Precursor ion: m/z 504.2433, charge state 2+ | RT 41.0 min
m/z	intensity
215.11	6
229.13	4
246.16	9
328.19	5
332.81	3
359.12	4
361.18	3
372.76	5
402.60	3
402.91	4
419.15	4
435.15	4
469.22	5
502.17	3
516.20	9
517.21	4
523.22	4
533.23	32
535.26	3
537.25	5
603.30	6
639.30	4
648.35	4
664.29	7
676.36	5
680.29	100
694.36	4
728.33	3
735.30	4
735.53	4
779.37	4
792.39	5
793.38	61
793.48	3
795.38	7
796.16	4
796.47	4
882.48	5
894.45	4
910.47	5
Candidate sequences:
* DVLFGDDAR (prob. 98%)
Modifications: none; Molecular formula: C43H66N12O16; Precursor error: +0.1 ppm; Explained intensity: 60%; Cleavages seen: 4 of 8; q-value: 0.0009
Explained peaks:
y2-NH3	229.13
b3	328.19
internal-GDDA	359.12
y3	361.18
y5-NH3	516.20
y5	533.23
y6	680.29
y7	793.38

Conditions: Enzymatic digestion was performed using trypsin. The mass spectrometer was timsTOF Pro.